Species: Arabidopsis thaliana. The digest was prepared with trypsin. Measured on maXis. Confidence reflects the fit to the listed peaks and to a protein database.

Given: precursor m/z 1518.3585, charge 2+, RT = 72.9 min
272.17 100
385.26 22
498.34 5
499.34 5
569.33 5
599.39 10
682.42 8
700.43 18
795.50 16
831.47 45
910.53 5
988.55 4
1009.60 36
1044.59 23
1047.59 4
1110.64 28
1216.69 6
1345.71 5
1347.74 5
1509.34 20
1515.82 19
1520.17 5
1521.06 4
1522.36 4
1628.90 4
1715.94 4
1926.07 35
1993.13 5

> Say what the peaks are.
272.17 (y2 +PR); 385.26 (y3 +I); 498.34 (y4 +L); 599.39 (y5 +T); 700.43 (y6 +T); 831.47 (y7 +M); 1044.59 (y10 +GGV); 1216.69 (y12 +TA); 1345.71 (y13 +E); 1515.82 (y15 +GL); 1628.90 (y16 +L); 1715.94 (y17 +S); 1926.07 (y19 +PL); 569.33 (b5); 682.42 (b6 +L); 795.50 (b7 +L); 910.53 (b8 +D); 1009.60 (b9 +V); 1110.64 (b10 +T); 1509.34 (parent-H2O++)

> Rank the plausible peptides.
VQDLLLLDVTPLSLGLETAGGVMTTLIPR [99%]

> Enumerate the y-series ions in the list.
y2, y3, y4, y5, y6, y7, y10, y12, y13, y15, y16, y17 and y19.

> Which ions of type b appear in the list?
b5, b6, b7, b8, b9 and b10.

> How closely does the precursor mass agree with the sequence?
That is an error of +1.2 ppm, since the calculated m/z is 1518.3567.

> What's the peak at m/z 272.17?
m/z: 272.17 | Ion: y2 | Description: the last 2 residues (PR), charge 1+